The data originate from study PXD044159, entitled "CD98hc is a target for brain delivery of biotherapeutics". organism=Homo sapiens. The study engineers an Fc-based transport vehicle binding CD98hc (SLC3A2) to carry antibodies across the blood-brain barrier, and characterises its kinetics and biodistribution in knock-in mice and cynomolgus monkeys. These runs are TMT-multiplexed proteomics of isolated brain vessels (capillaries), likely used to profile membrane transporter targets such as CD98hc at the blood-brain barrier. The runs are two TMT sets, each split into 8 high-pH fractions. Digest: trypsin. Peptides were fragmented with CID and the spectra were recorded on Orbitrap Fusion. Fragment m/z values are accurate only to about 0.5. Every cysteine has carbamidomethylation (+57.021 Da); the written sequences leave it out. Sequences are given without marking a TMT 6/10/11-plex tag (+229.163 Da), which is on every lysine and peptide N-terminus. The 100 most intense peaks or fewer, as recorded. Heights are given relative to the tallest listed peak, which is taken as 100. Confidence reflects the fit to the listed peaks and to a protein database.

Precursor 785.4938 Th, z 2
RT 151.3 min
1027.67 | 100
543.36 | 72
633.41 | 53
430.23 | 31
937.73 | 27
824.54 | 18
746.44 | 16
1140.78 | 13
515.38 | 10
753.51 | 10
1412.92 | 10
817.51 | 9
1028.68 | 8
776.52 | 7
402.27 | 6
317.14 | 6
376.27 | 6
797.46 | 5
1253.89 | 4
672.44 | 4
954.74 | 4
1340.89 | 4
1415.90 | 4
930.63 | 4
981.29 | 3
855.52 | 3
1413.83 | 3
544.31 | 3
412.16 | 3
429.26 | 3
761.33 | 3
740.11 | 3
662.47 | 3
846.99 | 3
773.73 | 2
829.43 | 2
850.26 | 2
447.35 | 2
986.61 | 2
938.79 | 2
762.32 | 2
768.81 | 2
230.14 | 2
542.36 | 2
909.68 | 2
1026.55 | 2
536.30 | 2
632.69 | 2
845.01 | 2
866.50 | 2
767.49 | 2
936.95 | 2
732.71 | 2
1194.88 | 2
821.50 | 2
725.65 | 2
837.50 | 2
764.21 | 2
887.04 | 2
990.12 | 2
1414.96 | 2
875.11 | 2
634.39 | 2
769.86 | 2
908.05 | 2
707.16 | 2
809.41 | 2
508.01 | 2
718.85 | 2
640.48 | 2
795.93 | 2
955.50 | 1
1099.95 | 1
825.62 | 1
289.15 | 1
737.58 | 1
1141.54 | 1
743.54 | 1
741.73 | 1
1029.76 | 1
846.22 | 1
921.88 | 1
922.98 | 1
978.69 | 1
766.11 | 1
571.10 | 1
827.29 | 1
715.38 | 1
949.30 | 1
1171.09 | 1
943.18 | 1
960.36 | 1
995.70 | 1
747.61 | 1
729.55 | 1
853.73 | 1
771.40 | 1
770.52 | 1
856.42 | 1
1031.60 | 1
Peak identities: 317.14 -> b1 | 376.27 -> y1 | 402.27 -> a2 | 412.16 -> b2-H2O | 430.23 -> b2 | 515.38 -> a3 | 536.30 -> y2 | 543.36 -> b3 | 544.31 -> b3 13C | 633.41 -> y3 | 634.39 -> y3 13C | 746.44 -> y4 | 747.61 -> y4 13C | 753.51 -> b5 | 776.52 -> parent-H2O++ | 817.51 -> y5 | 824.54 -> b6 | 825.62 -> b6 13C | 909.68 -> a7 | 930.63 -> y6 | 937.73 -> b7 | 938.79 -> b7 13C | 1027.67 -> y7 | 1028.68 -> y7 13C | 1140.78 -> y8 | 1253.89 -> y9
Peptide candidates: {"SIIPLALPCK": "99%"}
Mods: only the fixed ones; Molecular formula: C67[13C]8H130N14[15N]2O17S; Calculated monoisotopic mass: 1568.9730 Da; Error: +0.1 ppm; From protein: Tensin-1 (TNS1, Q9HBL0); Position in protein: 1662-1671; Species: Homo sapiens; Neutral mass: 1568.973 Da; Termini: one end was not made by the enzyme